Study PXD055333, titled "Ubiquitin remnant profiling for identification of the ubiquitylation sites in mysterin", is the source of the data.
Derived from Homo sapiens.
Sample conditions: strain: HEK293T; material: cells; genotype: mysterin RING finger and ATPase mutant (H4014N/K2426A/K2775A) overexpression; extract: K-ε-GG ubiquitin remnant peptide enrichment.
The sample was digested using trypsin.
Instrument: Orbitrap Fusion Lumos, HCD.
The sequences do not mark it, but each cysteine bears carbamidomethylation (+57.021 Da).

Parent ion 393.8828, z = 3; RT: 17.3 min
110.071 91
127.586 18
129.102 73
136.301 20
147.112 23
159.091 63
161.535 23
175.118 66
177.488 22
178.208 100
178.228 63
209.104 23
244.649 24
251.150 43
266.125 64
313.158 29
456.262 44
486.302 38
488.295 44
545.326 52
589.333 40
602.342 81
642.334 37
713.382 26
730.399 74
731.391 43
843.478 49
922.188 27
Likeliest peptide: AGAHLQGGAK(gg)R
How sure: very strong, 99%
PTMs: a diglycine remnant of ubiquitin on K10; Monoisotopic mass: 1178.6269 Da; From protein: Glyceraldehyde-3-phosphate dehydrogenase (GAPDH, P04406); Location: 108-118; Precursor neutral mass: 1178.627 Da
Interpreted peaks:
* 110.07 = immonium H
* 175.12 = y(1)
* 244.65 = y(3)++
* 266.13 = GAH internal
* 488.30 = y(3)
* 545.33 = y(4)
* 602.34 = y(5)
* 713.38 = y(6)-NH3
* 730.40 = y(6)
* 843.48 = y(7)